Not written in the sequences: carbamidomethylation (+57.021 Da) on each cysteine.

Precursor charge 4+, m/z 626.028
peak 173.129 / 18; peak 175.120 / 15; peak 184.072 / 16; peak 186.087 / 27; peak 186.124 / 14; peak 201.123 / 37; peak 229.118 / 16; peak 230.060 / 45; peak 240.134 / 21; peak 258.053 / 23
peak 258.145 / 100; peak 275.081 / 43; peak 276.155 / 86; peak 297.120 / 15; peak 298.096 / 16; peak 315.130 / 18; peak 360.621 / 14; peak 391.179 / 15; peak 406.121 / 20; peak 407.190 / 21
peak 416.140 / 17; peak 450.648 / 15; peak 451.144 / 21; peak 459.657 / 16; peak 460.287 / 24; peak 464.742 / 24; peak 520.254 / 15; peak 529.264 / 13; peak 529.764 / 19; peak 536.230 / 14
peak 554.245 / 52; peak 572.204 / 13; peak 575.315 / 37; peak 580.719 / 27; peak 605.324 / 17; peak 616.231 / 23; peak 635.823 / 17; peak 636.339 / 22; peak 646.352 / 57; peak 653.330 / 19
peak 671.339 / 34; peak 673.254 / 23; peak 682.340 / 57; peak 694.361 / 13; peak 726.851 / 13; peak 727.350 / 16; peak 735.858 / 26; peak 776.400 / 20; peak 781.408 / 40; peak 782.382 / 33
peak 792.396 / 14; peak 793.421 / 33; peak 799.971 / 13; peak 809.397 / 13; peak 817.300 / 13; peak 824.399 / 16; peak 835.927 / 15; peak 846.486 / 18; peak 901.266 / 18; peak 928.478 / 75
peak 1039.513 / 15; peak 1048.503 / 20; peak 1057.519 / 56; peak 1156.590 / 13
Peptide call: CNMCHQSLEANVEFVKYDEK
Match probability: 0.99
PTMs: only the fixed ones
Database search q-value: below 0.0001
Source protein: LIM zinc-binding domain-containing protein (NEMVEDRAFT_v1g127058, A7SQ31)
Species: Nematostella vectensis
Neutral mass: 2500.083 Da
Fragment assignments: 258.145 is y2-H2O, 276.155 is y2, 928.478 is y7, 682.340 is y5, 1057.519 is y8, 554.245 is y4, 275.081 is b2, 781.408 is y6, 201.123 is int SL, 671.339 is y11++, 186.087 is int AN, 580.719 is b9++, 735.858 is y12++, 464.742 is y7++, 673.254 is b11++, 258.053 is b2-NH3, 616.231 is b10++, 451.144 is b7-NH3++, 407.190 is int KYD, 406.121 is b3, 315.130 is int EAN, 173.129 is int SL-CO, 901.266 is b7-NH3, 416.140 is b6++, 635.823 is y10++, 229.118 is int VE, 727.350 is y12-NH3++, 459.657 is b7++, 298.096 is int CH, 450.648 is b7-H2O++, 297.120 is int EAN-H2O, 391.179 is y3, 1039.513 is y8-H2O, 520.254 is y8-H2O++, 536.230 is y4-H2O, 792.396 is y13++, 529.264 is y8++, 726.851 is y12-H2O++, 1156.590 is y9, 572.204 is b9-NH3++

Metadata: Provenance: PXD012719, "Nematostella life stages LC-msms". The sample under study is from Nematostella vectensis. The protein sample was treated with trypsin for digestion. Instrument: Q Exactive (fragmentation by HCD).